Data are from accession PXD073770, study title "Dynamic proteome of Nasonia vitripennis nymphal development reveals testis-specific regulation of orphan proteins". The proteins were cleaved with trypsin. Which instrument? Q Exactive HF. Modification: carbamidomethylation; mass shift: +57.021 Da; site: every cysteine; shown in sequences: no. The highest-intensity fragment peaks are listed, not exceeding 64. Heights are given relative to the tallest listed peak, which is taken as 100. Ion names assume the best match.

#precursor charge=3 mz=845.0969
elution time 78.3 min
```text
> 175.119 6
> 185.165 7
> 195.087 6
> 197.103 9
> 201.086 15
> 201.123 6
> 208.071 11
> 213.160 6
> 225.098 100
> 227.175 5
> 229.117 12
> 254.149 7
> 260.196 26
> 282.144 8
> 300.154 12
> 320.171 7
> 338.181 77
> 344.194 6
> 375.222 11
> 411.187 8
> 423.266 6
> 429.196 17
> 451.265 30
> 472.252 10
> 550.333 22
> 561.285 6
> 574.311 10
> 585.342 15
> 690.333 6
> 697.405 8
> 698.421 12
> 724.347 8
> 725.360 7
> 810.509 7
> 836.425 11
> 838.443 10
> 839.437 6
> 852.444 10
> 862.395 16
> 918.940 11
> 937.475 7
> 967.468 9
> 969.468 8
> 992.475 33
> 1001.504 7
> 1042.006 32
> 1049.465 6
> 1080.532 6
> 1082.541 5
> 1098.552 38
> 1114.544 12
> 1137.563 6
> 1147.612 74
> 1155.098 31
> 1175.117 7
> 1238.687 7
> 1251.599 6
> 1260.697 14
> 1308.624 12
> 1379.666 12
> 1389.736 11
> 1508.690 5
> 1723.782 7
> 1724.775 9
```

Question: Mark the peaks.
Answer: int(LV-CO) 185.17 | int(GH) 195.09 | a2 197.10 | int(LS) 201.12 | int(LV) 213.16 | b2 225.10 | int(LL) 227.18 | int(DL) 229.12 | y2 260.20 | b3-H2O 320.17 | b3 338.18 | y3 375.22 | b4 451.27 | b5 550.33 | y5 561.29 | y12++ 690.33 | b6 697.41 | y6 724.35 | y7 852.44 | y15++ 862.40 | y16++ 918.94 | y8 967.47 | y17++ 992.48 | y18++ 1042.01 | y19++ 1098.55 | y9 1114.54 | y20++ 1155.10 | y10 1251.60 | y11 1308.62 | y12 1379.67 | y13 1508.69 | y15 1723.78 | y15 iso1 1724.78

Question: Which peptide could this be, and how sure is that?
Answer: SHLLVFLSQEAGHFDKYADDLK (99%)
Likely co-fragmented peptide: EAVELPLTHFELYK, charge 2, m/z 844.95; its peaks: b2 201.09 | b3 300.15 | b4 429.20 | y6 836.43 | y7 937.48 | y9 1147.61 | y10 1260.70 | y11 1389.74